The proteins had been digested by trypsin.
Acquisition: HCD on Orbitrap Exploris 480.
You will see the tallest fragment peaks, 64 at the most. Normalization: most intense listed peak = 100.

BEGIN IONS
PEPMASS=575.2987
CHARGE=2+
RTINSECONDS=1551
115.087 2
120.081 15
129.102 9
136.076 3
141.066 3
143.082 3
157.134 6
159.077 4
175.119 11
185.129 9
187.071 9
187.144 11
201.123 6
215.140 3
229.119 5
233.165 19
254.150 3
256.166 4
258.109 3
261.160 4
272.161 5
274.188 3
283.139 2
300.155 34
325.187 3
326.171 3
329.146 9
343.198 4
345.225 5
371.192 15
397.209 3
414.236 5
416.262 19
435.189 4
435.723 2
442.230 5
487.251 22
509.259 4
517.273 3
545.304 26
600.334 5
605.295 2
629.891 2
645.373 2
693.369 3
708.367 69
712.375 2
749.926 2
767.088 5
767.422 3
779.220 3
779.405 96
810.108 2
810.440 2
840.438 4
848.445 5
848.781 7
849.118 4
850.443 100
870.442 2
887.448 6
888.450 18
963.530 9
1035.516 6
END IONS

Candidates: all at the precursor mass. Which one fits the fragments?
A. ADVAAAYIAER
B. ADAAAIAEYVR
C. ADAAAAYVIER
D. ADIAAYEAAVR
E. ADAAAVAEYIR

D, peptide ADIAAYEAAVR.

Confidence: 99%
Annotation: {"y1+": 175.119, "y2+": 274.188, "y3+": 345.225, "y4+": 416.262, "y5+": 545.304, "y6+": 708.367, "y7+": 779.405, "y8+": 850.443, "y9+": 963.530, "b2+": 187.071, "b3+": 300.155, "b4+": 371.192, "b5+": 442.230, "b6+": 605.295, "a2+": 159.077, "a3+": 272.161, "a4+": 343.198, "a5+": 414.236, "internal AA-CO": 115.087, "internal AA": 143.082, "internal IA-CO": 157.134, "internal IA": 185.129, "internal DI-CO": 201.123, "internal DI": 229.119, "internal IAA": 256.166, "internal AAYE": 435.189, "imm(Y)": 136.076}